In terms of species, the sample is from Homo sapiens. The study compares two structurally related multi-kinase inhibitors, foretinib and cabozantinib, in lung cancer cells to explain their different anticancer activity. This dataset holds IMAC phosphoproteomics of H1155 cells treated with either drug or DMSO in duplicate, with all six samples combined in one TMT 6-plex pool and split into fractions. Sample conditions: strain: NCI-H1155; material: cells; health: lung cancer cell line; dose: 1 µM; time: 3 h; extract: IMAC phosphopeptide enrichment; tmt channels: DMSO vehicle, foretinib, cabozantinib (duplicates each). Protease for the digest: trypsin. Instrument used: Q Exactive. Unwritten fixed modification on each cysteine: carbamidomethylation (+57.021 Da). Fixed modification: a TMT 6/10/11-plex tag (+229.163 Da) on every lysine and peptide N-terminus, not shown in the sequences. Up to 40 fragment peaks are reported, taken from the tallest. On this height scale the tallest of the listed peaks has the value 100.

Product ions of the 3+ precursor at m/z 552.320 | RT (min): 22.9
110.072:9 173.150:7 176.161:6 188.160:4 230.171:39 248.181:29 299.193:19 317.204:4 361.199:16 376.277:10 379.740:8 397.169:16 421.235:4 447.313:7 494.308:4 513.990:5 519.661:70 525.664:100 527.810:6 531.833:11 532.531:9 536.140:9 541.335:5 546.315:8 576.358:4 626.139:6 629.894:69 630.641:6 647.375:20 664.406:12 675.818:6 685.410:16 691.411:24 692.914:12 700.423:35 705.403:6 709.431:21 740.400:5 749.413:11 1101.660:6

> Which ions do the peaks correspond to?
tag ion = 230.171, y1 = 376.277, b1 = 397.169, y2 = 447.313, precursor-H3PO4^3 = 519.661, y5^2 = 531.833, precursor-H2O^3 = 546.315, y3 = 576.358, y7^2 = 629.894, y4 = 705.403

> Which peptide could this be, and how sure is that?
S[Phospho]PVKEEAK, 99%